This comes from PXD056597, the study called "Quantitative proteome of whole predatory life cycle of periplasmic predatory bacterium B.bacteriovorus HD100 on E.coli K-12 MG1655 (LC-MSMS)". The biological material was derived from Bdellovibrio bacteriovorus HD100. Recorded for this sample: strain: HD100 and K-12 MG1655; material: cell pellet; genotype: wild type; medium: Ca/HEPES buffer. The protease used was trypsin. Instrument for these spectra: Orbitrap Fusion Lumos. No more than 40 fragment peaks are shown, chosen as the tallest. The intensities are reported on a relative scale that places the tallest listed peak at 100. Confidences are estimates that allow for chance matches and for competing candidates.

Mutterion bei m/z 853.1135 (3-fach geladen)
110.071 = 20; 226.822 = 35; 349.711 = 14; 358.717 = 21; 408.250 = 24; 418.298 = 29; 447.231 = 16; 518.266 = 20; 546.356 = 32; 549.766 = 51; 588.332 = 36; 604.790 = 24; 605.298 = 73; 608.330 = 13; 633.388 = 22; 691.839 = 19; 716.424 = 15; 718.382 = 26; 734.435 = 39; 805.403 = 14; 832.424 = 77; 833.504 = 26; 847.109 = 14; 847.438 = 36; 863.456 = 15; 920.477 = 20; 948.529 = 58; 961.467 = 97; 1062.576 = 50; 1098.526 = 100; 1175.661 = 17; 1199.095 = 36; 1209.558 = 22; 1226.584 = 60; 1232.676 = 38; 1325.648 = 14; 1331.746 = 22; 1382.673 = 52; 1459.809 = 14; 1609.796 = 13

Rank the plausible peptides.
[+304.2071]-LQSTVDNLGVQHENISAANSR
Match confidence: 0.99
Lower-ranked matches: none in contention

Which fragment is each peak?
y4 = 447.231, y5 = 518.266, y6 = 605.298, y7 = 718.382, y8 = 832.424, y9 = 961.467, y10 = 1098.526, y10²⁺ = 549.766, y11 = 1226.584, y12 = 1325.648, y13 = 1382.673, y13²⁺ = 691.839, y15 = 1609.796, y15²⁺ = 805.403, b1 = 418.298, b2 = 546.356, b3 = 633.388, b4 = 734.435, b5 = 833.504, b6 = 948.529, b7 = 1062.576, b8 = 1175.661, b9 = 1232.676, b10 = 1331.746, b11 = 1459.809, b13²⁺ = 863.456, b14²⁺ = 920.477, y11-NH3 = 1209.558, y11-H2O²⁺ = 604.790, b4-H2O = 716.424, p-H2O³⁺ = 847.109, p-NH3³⁺ = 847.438, immonium H = 110.071

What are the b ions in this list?
b1, b2, b3, b4, b5, b6, b7, b8, b9, b10, b11, b13 and b14.

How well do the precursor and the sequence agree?
A theoretical m/z of 853.1145 puts the error at -1.2 ppm.